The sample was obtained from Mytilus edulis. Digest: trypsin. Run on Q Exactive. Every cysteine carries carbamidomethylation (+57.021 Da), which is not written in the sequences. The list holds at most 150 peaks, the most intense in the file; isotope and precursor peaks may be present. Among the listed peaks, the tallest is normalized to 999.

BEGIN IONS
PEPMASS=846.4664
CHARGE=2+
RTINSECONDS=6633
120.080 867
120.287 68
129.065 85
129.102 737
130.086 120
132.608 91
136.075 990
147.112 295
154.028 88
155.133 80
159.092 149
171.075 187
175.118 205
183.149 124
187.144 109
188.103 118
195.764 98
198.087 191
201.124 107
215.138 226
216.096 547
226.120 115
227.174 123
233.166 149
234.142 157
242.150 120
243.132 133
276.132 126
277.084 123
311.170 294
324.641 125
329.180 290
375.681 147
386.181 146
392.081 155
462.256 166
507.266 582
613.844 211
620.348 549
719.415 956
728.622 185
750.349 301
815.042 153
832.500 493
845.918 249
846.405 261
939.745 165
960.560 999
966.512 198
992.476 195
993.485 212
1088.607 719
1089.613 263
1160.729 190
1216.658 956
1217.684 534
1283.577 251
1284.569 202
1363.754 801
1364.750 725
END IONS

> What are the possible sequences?
NTLFQQQIVIFNAR
Estimated confidence: 0.99
Lower-ranked matches: -

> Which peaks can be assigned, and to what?
imm F 120.080
y1 175.118
int TL-CO 187.144
a2 188.103
b2-H2O 198.087
int TL 215.138
b2 216.096
int QI 242.150
int FQ 276.132
b3-H2O 311.170
b3 329.180
y4 507.266
y5 620.348
y6 719.415
y7 832.500
y8 960.560
y9 1088.607
y9 iso1 1089.613
y10 1216.658
y11 1363.754
y11 iso1 1364.750

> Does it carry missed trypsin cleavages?
The peptide contains none.

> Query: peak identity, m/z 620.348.
Ion y5 is the peak at m/z 620.348: the last 5 residues (IFNAR), charge 1+.